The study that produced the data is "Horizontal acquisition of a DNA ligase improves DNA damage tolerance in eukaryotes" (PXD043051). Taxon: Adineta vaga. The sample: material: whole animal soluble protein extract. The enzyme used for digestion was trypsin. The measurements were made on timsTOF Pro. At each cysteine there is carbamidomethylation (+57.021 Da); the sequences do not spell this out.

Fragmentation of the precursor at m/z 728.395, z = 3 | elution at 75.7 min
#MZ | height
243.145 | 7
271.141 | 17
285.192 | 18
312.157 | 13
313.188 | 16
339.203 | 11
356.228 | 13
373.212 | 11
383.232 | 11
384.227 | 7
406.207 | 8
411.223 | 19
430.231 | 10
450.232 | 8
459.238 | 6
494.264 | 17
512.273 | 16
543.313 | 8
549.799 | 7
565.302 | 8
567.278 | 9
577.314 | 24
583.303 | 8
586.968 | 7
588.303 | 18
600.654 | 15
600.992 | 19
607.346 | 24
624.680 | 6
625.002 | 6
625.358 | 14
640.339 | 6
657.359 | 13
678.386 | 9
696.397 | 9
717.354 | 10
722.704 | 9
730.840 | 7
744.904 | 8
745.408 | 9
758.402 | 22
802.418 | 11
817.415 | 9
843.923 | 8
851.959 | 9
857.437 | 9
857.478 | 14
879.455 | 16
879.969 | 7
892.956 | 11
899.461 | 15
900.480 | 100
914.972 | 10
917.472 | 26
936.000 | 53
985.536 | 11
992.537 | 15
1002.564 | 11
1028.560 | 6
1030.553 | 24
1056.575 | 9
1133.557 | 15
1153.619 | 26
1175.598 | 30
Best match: AGAIAPVDVTIPAQVTNLGPEK with a sodium ion in place of a proton (+21.982 Da); the site is not settled - fairly high, 90%
Peak annotations:
ion	m/z
y3	373.212
y4	430.231
y5	543.313
y6	657.359
y7	758.402
y8	857.478
y9	985.536
y10	1056.575
y11	1153.619
y11^2	577.314
y15^2	802.418
y16^2	851.959
y17^2	900.480
y18^2	936.000
y19^2	992.537
b4	313.188
b5	384.227
b8	717.354
b10	917.472
b11	1030.553
y6-NH3	640.339
b10-H2O	899.461
a4	285.192
a5	356.228
a11	1002.564
int(TIPA)	383.232